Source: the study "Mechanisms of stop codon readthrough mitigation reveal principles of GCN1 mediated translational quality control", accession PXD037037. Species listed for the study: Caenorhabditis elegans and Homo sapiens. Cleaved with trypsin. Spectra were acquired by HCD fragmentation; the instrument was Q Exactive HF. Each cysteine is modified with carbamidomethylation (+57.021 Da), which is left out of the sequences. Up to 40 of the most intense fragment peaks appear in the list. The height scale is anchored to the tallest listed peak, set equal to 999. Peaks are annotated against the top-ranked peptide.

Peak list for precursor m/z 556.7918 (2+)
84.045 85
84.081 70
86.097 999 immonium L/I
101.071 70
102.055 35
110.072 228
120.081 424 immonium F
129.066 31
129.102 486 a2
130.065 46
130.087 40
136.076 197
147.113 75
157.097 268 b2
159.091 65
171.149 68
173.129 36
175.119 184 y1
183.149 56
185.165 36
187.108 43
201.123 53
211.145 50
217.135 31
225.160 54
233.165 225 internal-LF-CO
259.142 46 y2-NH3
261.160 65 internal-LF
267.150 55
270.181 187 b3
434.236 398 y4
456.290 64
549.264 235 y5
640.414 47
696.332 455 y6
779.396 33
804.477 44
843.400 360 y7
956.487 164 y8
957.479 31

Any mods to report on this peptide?
No modification to report.

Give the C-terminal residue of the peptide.
Arginine, written R.

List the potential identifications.
GVLFFDGTTR
Estimated confidence: 0.99

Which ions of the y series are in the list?
y1, y4, y5, y6, y7 and y8.